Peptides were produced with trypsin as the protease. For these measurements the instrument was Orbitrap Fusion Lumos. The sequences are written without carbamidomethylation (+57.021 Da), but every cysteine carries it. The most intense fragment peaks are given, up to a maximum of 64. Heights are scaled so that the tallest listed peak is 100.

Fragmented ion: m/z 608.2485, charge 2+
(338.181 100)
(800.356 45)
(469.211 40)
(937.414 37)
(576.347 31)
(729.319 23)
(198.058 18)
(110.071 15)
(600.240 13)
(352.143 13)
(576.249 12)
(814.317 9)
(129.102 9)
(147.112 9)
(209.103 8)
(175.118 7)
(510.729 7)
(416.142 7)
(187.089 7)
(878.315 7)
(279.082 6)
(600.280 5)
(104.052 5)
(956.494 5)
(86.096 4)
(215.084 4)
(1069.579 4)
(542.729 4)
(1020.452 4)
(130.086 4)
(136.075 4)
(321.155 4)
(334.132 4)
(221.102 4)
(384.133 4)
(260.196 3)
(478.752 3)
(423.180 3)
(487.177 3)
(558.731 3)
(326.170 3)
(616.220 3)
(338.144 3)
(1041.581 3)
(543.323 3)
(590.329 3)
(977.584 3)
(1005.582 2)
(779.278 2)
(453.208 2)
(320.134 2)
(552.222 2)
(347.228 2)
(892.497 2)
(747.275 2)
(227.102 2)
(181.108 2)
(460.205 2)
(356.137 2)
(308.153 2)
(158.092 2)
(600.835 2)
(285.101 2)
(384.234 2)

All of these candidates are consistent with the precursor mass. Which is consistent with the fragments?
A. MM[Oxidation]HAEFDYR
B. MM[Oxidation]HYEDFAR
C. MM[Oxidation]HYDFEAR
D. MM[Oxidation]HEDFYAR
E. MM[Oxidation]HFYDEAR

(A)
Matched b and y ions: 14 for A, 7 for B, 7 for C, 7 for D and 7 for E.

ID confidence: 0.95
Not ruled out: M[Oxidation]MHAEFDYR (confidence 0.05)
Fragment matches under the best match: 104.05 = M immonium, 110.07 = H immonium, 136.08 = Y immonium, 158.09 = y1-NH3, 175.12 = y1, 181.11 = internal HA-CO, 209.10 = internal HA, 215.08 = b2-CH4SO, 279.08 = b2, 285.10 = internal M[Oxidation]H, 320.13 = internal HAE-H2O, 321.16 = y2-NH3, 338.14 = internal HAE, 338.18 = y2, 352.14 = b3-CH4SO, 356.14 = internal M[Oxidation]HA, 416.14 = b3, 423.18 = b4-CH4SO, 453.21 = y3, 460.21 = y7-H2O++, 469.21 = y7++, 487.18 = b4, 510.73 = y8-CH4SO++, 542.73 = y8++, 552.22 = b5-CH4SO, 576.25 = parent-CH4SO++, 600.28 = y4, 616.22 = b5, 729.32 = y5, 800.36 = y6, 814.32 = b7-CH4SO, 878.32 = b7, 937.41 = y7, 1020.45 = y8-CH4SO
Probably co-isolated: LNRPM[Oxidation]QLSIK/2 at m/z 608.35, with 147.11 = y1, 260.20 = y2, 347.23 = y3, 384.23 = b3, 956.49 = b8, 1069.58 = b9